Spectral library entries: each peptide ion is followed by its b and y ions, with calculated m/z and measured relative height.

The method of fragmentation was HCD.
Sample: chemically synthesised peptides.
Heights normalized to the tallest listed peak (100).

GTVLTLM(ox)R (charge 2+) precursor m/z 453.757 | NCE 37
159.076; 15 b2+
175.119; 22 y1+
258.145; 8 b3+
322.154; 5 y2+
435.238; 12 y3+
536.286; 42 y4+
585.361; 100 b6+
649.370; 25 y5+
748.439; 4 y6+

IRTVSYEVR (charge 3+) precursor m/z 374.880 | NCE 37
175.119; 100 y1+
186.124; 2 b3++
270.192; 35 b2+
274.187; 80 y2+
279.174; 2 b5++
283.650; 1 y4++
371.240; 42 b3+
403.230; 86 y3+
470.309; 22 b4+
505.275; 2 y8++
557.341; 27 b5+
566.293; 34 y4+
653.325; 18 y5+
720.404; 2 b6+

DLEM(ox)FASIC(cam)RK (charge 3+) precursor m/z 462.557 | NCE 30
147.113; 8 y1+
229.118; 38 b2+
288.668; 3 y4++
303.214; 9 y2+
332.184; 18 y5++
358.161; 2 b3+
367.703; 29 y6++
441.237; 48 y7++
463.245; 44 y3+
505.196; 6 b4+
514.754; 57 y8++
576.329; 29 y4+
579.276; 87 y9++
663.361; 100 y5+
734.398; 67 y6+
881.466; 63 y7+

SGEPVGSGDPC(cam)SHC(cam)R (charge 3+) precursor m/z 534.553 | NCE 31
145.061; 24 b2+
175.119; 4 y1+
274.103; 17 b3+
335.150; 5 y2+
371.156; 2 b4+
408.666; 100 y6++
466.179; 2 y7++
470.225; 4 b5+
472.209; 7 y3+
494.690; 11 y8++
538.206; 11 y9++
559.241; 11 y4+
566.717; 100 y10++
616.251; 34 y11++
664.777; 77 y12++
719.271; 7 y5+
816.324; 50 y6+
931.351; 1 y7+
988.372; 5 y8+
1075.404; 2 y9+
1132.426; 16 y10+
1231.494; 1 y11+

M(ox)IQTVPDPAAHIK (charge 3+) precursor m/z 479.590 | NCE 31
147.113; 5 y1+
260.197; 5 y2+
261.127; 15 b2+
318.695; 52 y6++
389.185; 19 b3+
397.256; 12 y3+
424.735; 17 y8++
468.293; 14 y4+
490.233; 18 b4+
539.330; 17 y5+
589.287; 11 b11++
636.383; 100 y6+
751.410; 12 y7+
848.462; 29 y8+

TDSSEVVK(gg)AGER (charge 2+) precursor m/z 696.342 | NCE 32
175.119; 10 y1+
217.082; 41 b2+
304.114; 23 b3+
304.162; 4 y2+
361.183; 24 y3+
387.217; 3 y6++
391.146; 3 b4+
432.220; 44 y4+
436.751; 3 y7++
501.272; 2 y8++
520.189; 13 b5+
544.788; 2 y9++
588.304; 4 y10++
619.257; 11 b6+
674.358; 72 y5+
718.325; 2 b7+
773.426; 100 y6+
872.495; 67 y7+
960.463; 2 b8+
1001.537; 33 y8+
1031.500; 1 b9+
1088.569; 25 y9+
1175.601; 25 y10+
1290.628; 2 y11+

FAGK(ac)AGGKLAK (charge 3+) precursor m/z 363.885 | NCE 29
147.113; 18 y1+
218.150; 13 y2+
219.113; 13 b2+
322.708; 3 y7++
331.234; 10 y3+
407.761; 24 y8++
436.272; 28 y9++
446.240; 3 b4+
459.329; 4 y4+
471.790; 20 y10++
516.350; 7 y5+
573.372; 52 y6+
644.409; 100 y7+
814.515; 5 y8+

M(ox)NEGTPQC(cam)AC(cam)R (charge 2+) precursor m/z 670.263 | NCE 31
175.119; 8 y1+
262.086; 23 b2+
335.150; 6 y2+
391.128; 20 b3+
396.168; 9 y6++
406.187; 6 y3+
448.150; 3 b4+
549.197; 7 b5+
566.217; 12 y4+
694.276; 5 y5+
774.309; 6 b7+
791.329; 100 y6+
892.376; 8 y7+
949.398; 40 y8+
1078.440; 16 y9+
1192.483; 4 y10+

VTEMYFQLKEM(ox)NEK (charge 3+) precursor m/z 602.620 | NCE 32
147.113; 22 y1+
201.123; 74 b2+
276.155; 5 y2+
330.166; 11 b3+
390.198; 14 y3+
397.689; 4 y6++
454.231; 7 y7++
461.206; 2 b4+
518.261; 14 y8++
537.234; 20 y4+
591.795; 65 y9++
666.276; 41 y5+
673.326; 85 y10++
738.847; 97 y11++
794.371; 94 y6+
803.368; 99 y12++
853.892; 100 y13++
907.455; 51 y7+
1035.514; 28 y8+
1182.582; 35 y9+
1345.646; 15 y10+
1476.686; 5 y11+

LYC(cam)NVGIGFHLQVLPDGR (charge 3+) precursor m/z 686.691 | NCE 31
175.119; 7 y1+
232.140; 74 y2+
277.155; 26 b2+
347.167; 3 y3+
437.185; 15 b3+
444.220; 50 y4+
517.791; 20 y9++
551.228; 4 b4+
557.304; 29 y5+
591.325; 5 y10++
619.836; 27 y11++
650.297; 6 b5+
656.373; 20 y6+
676.378; 14 y12++
701.850; 1 b12++
704.888; 100 y13++
707.318; 2 b6+
754.423; 31 y14++
784.431; 31 y7+
811.444; 29 y15++
820.402; 1 b7+
891.459; 40 y16++
897.515; 27 y8+
972.991; 7 y17++
1034.574; 14 y9+
1181.643; 4 y10+
1238.664; 14 y11+
1351.748; 2 y12+
1408.770; 6 y13+

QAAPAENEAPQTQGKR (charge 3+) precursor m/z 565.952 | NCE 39
175.119; 14 y1+
200.103; 13 b2+
271.140; 11 b3+
303.214; 1 y2+
359.204; 1 y6++
360.235; 9 y3+
407.730; 23 y7++
439.230; 3 b5+
443.249; 3 y8++
488.294; 9 y4+
564.791; 2 y10++
568.273; 3 b6+
589.342; 28 y5+
629.313; 3 y11++
664.831; 4 y12++
682.315; 3 b7+
713.358; 5 y13++
717.400; 14 y6+
748.876; 1 y14++
814.453; 100 y7+
885.490; 21 y8+
1014.533; 7 y9+
1128.576; 7 y10+
1257.618; 4 y11+
1328.655; 4 y12+

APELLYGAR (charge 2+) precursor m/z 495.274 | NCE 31
169.097; 30 b2+
175.119; 8 y1+
246.156; 2 y2+
298.140; 33 b3+
303.178; 27 y3+
411.224; 15 b4+
459.756; 93 y8++
466.241; 84 y4+
524.308; 4 b5+
579.325; 93 y5+
692.409; 100 y6+
821.452; 95 y7+
918.504; 13 y8+

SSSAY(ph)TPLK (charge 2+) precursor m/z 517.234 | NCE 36
147.113; 27 y1+
175.071; 34 b2+
260.197; 9 y2+
262.103; 1 b3+
357.250; 100 y3+
386.686; 6 y6++
430.202; 5 y7++
458.297; 27 y4+
701.327; 63 y5+
772.364; 50 y6+
859.396; 60 y7+
946.428; 4 y8+

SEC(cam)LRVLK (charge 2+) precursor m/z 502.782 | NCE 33
147.113; 59 y1+
217.082; 31 b2+
260.197; 16 y2+
323.652; 17 b5++
359.265; 4 y3+
373.187; 6 b6++
377.113; 9 b3+
394.744; 31 y6++
459.266; 15 y7++
515.366; 16 y4+
628.450; 34 y5+
646.298; 36 b5+
745.366; 34 b6+
788.481; 100 y6+
858.450; 35 b7+
917.524; 7 y7+